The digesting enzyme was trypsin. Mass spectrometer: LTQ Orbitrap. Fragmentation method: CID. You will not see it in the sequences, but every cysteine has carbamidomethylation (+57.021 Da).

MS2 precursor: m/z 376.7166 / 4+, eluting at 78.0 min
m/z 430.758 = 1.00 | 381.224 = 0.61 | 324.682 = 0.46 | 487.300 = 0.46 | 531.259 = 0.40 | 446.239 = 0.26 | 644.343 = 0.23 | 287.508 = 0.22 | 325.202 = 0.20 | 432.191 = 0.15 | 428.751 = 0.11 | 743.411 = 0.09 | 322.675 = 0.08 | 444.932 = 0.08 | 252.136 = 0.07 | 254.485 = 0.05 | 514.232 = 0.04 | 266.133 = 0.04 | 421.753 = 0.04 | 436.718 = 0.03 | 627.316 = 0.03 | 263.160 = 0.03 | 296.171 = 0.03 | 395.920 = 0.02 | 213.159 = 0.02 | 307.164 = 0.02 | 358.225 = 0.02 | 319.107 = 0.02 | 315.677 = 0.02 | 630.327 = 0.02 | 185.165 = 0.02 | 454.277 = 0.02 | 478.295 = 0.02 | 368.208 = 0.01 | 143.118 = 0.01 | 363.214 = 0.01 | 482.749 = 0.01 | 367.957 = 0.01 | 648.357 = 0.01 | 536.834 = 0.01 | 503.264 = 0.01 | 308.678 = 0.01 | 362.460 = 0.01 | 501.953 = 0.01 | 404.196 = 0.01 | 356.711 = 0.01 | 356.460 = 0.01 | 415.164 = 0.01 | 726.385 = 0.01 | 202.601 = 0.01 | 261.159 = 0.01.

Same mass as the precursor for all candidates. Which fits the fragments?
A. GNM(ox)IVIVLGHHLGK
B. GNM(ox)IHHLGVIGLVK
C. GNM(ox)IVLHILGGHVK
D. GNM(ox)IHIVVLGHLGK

A
Looking at matched b and y ions, we get 19 for A, 6 for B, 12 for C and 7 for D.

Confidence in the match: 0.99
Labelled peaks: y4 454.277, y5^2 +H 296.171, y6 +G 648.357, y6^2 324.682, y7^2 +L 381.224, y7^3 254.485, y8^2 +V 430.758, y8^3 287.508, y9^2 +I 487.300, y9^3 325.202, y10^2 +V 536.834, y10^3 358.225, y11^3 +I 395.920, y12^3 +M(ox) 444.932, y13^4 +N 362.460, b3 +GNM(ox) 319.107, b4 +I 432.191, b5 +V 531.259, b6 +I 644.343, b7 +V 743.411, b4-NH3 415.164, b5-NH3 514.232, b6-NH3 627.316, b7-NH3 726.385, a4 404.196, a5 503.264, prec^3 501.953, internal IV-CO 185.165, internal IV 213.159